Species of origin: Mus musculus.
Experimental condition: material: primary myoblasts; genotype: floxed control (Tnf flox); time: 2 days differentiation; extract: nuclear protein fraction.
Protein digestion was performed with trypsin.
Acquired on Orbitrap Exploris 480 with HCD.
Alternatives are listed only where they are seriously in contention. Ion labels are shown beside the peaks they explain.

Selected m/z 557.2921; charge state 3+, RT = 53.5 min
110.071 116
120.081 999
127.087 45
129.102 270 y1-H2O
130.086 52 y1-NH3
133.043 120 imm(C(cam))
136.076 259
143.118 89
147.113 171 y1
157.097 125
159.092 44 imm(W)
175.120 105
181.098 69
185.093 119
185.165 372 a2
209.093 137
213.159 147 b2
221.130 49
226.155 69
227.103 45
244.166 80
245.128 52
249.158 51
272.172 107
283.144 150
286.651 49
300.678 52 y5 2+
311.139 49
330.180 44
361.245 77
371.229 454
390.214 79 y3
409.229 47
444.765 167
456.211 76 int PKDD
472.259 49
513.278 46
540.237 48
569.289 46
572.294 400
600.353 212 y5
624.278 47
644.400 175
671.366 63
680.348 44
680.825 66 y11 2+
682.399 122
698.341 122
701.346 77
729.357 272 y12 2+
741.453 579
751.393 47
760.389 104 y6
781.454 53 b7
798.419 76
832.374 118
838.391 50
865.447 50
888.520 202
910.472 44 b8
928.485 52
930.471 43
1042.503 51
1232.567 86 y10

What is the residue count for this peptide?
Residue count: 14.

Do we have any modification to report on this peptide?
The answer is yes: carbamidomethylation on C9.

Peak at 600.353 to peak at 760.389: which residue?
Here the gap is 160.036, a match for cysteine (C) with carbamidomethylation with its residue mass of 160.031.

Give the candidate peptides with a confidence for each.
VLPKDDIEC(+57.02)PLGWK 99%

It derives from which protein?
Dysferlin (Dysf, Q9ESD7), residues 990 to 1003.

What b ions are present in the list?
b2, b7 and b8.

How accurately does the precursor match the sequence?
We calculate m/z 557.2921, so the error is 0.0 ppm.

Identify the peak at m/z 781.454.
m/z 781.454 is assigned as b7, that is, the first 7 residues (VLPKDDI), charge 1+.